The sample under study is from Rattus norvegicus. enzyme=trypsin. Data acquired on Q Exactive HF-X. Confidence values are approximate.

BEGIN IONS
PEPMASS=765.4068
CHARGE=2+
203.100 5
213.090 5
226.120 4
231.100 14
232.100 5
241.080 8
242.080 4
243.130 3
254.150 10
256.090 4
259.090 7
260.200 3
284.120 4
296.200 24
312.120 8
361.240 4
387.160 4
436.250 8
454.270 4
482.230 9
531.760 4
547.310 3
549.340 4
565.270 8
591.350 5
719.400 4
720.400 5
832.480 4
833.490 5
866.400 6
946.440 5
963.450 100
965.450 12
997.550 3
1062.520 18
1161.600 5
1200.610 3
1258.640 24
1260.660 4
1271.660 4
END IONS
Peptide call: GTIPVVPTAEFQDR
Confidence: fairly confident
PTMs: none | Calculated monoisotopic mass: 1528.7886 Da | Precursor error: +6.9 ppm | Cleavages seen: 5 of 13 | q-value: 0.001 | From protein: Glutamate dehydrogenase 1, mitochondrial (Glud1, P10860) | Residues: 483-496 | Protein's organism: Rattus norvegicus | Observed mass: 1528.799 Da | Termini: one end was not made by the enzyme | Order taken from the database: G1-I3, P4-V5, T8-E10, F11-R14
Annotated peaks: 565.270: y4; 866.400: y7; 963.450: y8; 482.230: y8^2+; 1062.520: y9; 531.760: y9^2+; 1258.640: y11; 254.150: b3-H2O; 549.340: b6-H2O